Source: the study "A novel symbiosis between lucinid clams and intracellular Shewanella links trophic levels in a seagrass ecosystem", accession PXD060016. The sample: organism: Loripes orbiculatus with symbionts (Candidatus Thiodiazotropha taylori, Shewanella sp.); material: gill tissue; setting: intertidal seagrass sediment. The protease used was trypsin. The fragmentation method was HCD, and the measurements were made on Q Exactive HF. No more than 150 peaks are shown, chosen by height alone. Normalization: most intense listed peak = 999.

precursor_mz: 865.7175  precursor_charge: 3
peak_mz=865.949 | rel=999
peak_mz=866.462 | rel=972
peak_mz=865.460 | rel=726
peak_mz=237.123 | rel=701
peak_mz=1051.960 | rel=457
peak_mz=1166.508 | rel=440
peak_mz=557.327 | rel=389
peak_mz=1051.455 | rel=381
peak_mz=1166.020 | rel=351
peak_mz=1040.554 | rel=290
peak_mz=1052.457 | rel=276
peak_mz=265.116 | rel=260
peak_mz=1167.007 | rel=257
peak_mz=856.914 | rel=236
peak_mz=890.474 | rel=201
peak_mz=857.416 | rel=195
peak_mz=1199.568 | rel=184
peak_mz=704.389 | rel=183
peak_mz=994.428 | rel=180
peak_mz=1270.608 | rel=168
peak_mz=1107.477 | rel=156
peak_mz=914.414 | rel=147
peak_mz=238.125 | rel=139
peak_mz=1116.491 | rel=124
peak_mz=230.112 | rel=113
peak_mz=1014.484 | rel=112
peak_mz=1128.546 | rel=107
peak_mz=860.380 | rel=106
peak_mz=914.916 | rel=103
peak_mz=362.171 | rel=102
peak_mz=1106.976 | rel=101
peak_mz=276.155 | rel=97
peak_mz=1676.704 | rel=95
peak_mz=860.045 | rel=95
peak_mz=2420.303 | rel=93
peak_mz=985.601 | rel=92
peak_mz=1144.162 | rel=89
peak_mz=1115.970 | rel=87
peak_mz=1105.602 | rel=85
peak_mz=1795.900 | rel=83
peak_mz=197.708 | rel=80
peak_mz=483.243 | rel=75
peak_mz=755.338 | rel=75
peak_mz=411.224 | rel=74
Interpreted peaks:
ion	m/z
y(2) +EK	276.155
y(5) +PAL	557.327
y(6) +F	704.389
y(7) +W	890.474
y(9) +SK	1105.602
y(14)(2+)	856.914
y(15)(2+) +D	914.414
y(16)(2+) +C(+57.02)	994.428
y(17)(2+) +N	1051.455
y(19)(2+) +TQ	1166.020
b(2) +TY	265.116
y(18)-17(2+)	1106.976
a(2)	237.123
precursor-17(3+)	860.045
internal-TQ	230.112
internal-PALE	411.224
a(2) 13C	238.125
y(14)(2+) 13C	857.416
precursor-17(3+) 13C	860.380
y(15)(2+) 13C	914.916
y(17)(2+) 13C	1051.960
y(17)(2+) 13C2	1052.457
y(18)-17(2+) 13C	1107.477
Leading candidate: TYTQNC(+57.02)DGEEYESKWFPALEK (confident, 99%)
PTMs: carbamidomethylation on C6
Molecular formula: C115H163N27O40S
Calculated monoisotopic mass: 2594.1271 Da
Mass error: +1.4 ppm
Cleavages seen: 10 of 20
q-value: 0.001
Source protein: Adenylyl-sulfate reductase subunit alpha (aprA, A0A9E4N5I0)
Residues: 264-284
Observed mass: 2594.131 Da